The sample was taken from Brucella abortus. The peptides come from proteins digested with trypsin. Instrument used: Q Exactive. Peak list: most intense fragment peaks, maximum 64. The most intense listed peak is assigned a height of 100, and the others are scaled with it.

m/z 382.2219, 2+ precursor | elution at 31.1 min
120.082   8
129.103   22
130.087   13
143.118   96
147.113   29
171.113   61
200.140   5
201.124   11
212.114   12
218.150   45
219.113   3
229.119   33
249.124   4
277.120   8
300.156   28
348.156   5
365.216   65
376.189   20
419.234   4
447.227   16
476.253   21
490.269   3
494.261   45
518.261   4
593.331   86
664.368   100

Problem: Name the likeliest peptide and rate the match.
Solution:
#1 VAVEFAK 0.99

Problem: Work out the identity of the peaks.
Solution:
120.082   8 immonium F
129.103   22 y1-H2O
130.087   13 y1-NH3
143.118   96 a2
147.113   29 y1
171.113   61 b2
200.140   5 y2-H2O
201.124   11 y2-NH3
212.114   12 ?
218.150   45 y2
219.113   3 internal-FA
229.119   33 internal-VE
249.124   4 internal-EF-CO
277.120   8 internal-EF
300.156   28 internal-AVE
348.156   5 internal-EFA
365.216   65 y3
376.189   20 internal-VEF
419.234   4 ?
447.227   16 internal-AVEF
476.253   21 y4-H2O
490.269   3 ?
494.261   45 y4
518.261   4 ?
593.331   86 y5
664.368   100 y6